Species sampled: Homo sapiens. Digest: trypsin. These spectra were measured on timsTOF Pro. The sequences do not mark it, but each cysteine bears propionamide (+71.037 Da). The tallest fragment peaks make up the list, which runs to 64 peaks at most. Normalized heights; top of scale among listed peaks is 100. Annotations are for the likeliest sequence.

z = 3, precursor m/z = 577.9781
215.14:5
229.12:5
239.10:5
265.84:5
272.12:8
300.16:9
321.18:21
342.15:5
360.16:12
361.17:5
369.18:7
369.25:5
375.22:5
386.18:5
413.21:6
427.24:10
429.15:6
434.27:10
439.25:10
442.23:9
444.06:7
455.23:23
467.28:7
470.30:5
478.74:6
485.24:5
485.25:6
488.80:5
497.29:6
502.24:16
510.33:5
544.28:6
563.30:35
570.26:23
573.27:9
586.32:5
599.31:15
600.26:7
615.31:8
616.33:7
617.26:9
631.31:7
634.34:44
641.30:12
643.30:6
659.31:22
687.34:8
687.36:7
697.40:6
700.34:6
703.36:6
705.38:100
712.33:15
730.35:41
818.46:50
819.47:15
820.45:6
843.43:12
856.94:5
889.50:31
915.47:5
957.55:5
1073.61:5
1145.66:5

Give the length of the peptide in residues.
17 residues long.

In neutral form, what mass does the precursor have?
1730.912 Da = 3 × (m/z − 1.00728).

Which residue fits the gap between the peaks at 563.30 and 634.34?
The residue mass of alanine (A) is 71.04, which matches the gap of 71.04.

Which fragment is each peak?
y3 +SSK = 321.18, y4 +I = 434.27, y5 +E = 563.30, y6 +A = 634.34, y7 +A = 705.38, y8 +L = 818.46, y9 +A = 889.50, y11 +AL = 1073.61, b2 +EV = 229.12, b3 +M = 360.16, b6 +LDA = 659.31, b7 +A = 730.35, b8 +L = 843.43, y6-18 = 616.33, y7-18 = 687.36, b3-18 = 342.15, b4-18 = 455.23, b5-18 = 570.26, b6-18 = 641.30, b7-18 = 712.33, a6 = 631.31, internal AAE = 272.12, internal LDA = 300.16, internal ALAL = 369.25

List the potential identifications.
{"EVMLDAALALAAEISSK": "99%"}